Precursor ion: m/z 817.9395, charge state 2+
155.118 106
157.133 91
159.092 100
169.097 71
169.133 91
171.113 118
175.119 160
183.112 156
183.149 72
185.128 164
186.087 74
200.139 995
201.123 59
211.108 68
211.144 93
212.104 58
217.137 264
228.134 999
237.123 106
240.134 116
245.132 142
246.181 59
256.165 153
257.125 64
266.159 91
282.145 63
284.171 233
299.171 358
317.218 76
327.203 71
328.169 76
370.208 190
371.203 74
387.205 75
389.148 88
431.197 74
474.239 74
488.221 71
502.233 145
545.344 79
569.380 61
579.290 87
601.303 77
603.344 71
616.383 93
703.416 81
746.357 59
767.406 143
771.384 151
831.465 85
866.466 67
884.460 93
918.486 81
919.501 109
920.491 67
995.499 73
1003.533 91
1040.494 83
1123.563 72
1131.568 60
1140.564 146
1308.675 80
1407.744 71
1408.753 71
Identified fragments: {"Imm-W": 159.092, "a2": 200.139, "b2": 228.134, "y2": 246.181, "b3": 327.203, "y4": 545.344, "y5": 616.383, "y9": 1003.533, "y12": 1308.675, "y13": 1407.744, "y13 iso1": 1408.753}
Candidate: [Carbamidomethyl]-VAVGTFGSGWAWLVK - 40%
Measured neutral mass: 1633.864 Da

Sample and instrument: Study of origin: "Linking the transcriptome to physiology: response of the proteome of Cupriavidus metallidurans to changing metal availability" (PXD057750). Sample species: Cupriavidus metallidurans CH34. The sample: medium: Tris-buffered mineral salt medium with sodium gluconate. The proteins were cleaved with trypsin. Tandem mass spectra were obtained on Orbitrap Exploris 480 by means of HCD fragmentation.